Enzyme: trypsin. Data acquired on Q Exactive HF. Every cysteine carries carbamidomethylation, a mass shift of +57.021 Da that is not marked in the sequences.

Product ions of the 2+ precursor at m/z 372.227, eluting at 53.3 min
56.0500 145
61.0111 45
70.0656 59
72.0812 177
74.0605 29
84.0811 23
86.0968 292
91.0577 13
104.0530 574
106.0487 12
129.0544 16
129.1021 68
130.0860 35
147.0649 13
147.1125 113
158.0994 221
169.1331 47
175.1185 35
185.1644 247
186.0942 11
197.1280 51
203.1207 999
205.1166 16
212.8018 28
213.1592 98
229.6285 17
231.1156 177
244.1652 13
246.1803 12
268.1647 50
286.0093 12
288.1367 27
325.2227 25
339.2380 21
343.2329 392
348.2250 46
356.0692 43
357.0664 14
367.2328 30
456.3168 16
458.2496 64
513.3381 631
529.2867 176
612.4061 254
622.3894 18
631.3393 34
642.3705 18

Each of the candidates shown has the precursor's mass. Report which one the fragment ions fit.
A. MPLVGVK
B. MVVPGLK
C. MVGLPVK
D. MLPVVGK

Answer C: MVGLPVK.

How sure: 0.99
Peak labels:
mz,ion
70.0656,imm(P)
72.0812,imm(V)
84.0811,imm(K-NH3)
86.0968,imm(L/I)
104.0530,imm(M)
129.1021,y1-H2O
130.0860,y1-NH3
147.1125,y1
169.1331,int PV-CO
197.1280,int PV
203.1207,a2
231.1156,b2
246.1803,y2
268.1647,int GLP
288.1367,b3
325.2227,y3-H2O
343.2329,y3
367.2328,int VGLP
456.3168,y4
513.3381,y5
612.4061,y6